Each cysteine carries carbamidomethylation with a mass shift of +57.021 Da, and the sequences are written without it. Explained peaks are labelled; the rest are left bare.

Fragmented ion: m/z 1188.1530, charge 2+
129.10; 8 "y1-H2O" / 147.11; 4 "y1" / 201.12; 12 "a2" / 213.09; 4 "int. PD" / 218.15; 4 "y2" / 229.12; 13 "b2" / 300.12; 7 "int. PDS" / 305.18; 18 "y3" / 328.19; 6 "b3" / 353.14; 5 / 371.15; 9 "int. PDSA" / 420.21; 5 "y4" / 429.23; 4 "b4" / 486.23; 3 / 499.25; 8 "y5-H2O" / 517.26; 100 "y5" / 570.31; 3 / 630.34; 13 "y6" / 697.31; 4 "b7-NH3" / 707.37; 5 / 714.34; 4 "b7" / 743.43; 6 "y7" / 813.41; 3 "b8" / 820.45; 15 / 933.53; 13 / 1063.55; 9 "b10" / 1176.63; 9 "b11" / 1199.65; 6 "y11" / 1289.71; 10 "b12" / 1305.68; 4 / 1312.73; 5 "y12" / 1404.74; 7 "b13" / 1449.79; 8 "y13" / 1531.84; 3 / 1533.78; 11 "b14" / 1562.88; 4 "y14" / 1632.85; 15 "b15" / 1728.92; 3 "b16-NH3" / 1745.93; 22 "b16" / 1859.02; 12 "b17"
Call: DIVTNNGVIHLIDQ[+0.9840]VLIPDSAK
Posterior probability: 0.99
Chemical formula: C105H175N27O35
Precursor error: +7.2 ppm
Protein's organism: Homo sapiens
Measured neutral mass: 2374.291 Da
Stretches of unproven order: D1-I2, N5-G7

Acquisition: The analysed material came from Homo sapiens. Recorded for this sample: clinical group: histologically normal; time: fetal; material: heart; extract: basic reversed-phase peptide fractionation; method: basic reversed-phase fractionation, LTQ Orbitrap Elite; fraction: 29. Digestion was done with trypsin. Fragmentation = HCD.